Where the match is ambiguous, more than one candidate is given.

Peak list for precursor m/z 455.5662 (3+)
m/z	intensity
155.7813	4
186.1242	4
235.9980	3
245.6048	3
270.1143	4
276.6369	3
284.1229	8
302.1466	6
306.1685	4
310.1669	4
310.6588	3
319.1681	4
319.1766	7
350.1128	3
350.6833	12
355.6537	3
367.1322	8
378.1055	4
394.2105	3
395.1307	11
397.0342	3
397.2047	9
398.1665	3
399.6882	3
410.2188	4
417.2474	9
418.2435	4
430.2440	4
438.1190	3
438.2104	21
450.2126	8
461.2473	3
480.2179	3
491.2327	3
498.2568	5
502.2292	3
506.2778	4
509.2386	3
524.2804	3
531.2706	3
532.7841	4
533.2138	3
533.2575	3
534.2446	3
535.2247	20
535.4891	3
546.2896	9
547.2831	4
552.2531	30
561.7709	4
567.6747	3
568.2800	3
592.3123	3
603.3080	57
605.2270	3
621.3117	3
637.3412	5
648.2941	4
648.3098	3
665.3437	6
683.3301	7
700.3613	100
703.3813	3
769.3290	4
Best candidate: [Carbamidomethyl]-KDHNIPGELER
Certainty: high, 85%
Modified residues: carbamidomethylation on the N-terminus; Formula: C57H93N19O20; Theoretical neutral mass: 1363.6844 Da; Error: -5.6 ppm; Intensity explained: 63%; Bonds covered: 9 of 10; Order not fixed by the main ion series: E10-R11
Interpreted peaks:
y6	700.3613
y5	603.3080
b4	552.2531
b3	438.2104
b4-NH3	535.2247
y6^2+	350.6833
y4	546.2896
y3	417.2474
b2-NH3	284.1229
y6-NH3	683.3301
b5	665.3437
a5	637.3412
a3	410.2188
b1	186.1242
y9^2+	532.7841
internal-DHNI	480.2179
b9^2+	531.2706
b4-H2O	534.2446
b5-NH3	648.3098

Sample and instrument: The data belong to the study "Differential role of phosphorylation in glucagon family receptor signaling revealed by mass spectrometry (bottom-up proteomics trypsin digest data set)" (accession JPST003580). The sample comes from Homo sapiens. The sample: strain: FreeStyle 293-F; material: cells; treatment: glucagon (1-29); dose: 1 µM; time: 10 min. Proteolysis was carried out with trypsin.